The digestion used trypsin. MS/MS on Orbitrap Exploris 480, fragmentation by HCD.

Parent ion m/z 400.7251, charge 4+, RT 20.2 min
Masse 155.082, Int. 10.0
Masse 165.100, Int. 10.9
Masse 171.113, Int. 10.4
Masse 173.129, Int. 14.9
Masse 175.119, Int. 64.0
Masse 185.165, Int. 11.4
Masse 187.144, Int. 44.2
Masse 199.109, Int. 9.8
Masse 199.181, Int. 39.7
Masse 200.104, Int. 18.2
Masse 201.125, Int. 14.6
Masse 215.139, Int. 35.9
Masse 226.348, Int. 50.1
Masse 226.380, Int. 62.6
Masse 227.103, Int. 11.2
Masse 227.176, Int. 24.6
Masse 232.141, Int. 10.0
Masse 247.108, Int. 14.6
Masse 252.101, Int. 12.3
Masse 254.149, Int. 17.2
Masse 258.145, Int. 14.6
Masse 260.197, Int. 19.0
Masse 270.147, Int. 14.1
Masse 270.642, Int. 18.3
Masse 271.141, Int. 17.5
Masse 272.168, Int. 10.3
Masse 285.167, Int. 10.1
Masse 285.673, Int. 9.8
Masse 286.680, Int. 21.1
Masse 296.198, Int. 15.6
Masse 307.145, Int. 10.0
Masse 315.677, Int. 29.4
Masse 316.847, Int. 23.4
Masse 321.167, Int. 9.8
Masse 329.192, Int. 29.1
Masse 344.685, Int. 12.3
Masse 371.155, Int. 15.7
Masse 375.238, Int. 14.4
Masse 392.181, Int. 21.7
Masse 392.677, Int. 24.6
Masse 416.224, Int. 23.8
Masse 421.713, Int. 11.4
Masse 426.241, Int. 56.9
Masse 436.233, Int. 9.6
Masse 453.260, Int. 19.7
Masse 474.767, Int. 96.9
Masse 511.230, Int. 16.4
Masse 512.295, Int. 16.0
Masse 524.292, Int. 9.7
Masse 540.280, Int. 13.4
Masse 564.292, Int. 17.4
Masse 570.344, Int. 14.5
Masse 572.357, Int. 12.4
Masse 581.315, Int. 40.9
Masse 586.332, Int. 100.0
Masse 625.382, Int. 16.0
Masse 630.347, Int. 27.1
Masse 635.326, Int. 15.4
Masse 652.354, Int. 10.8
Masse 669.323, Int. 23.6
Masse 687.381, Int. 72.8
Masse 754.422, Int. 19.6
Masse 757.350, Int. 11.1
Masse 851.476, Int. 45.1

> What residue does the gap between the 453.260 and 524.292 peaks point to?
The residue matching the gap of 71.032 is alanine (A), residue mass 71.037.

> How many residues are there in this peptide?
Peptide length = 15 residues.

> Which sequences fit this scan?
1. QRPAAGAPPELHSLR | 0.99

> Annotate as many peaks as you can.
y1 175.119, y3 375.238, y4 512.295, y5 625.382, y6 754.422, y7 851.476, y7^2+ 426.241, y8^2+ 474.767, y8^3+ 316.847, b2 285.167, b4 453.260, b5 524.292, b6 581.315, b7 652.354, b4-NH3 436.233, b6-NH3 564.292, b7-NH3 635.326, int. AAG 200.104, int. AAGA 271.141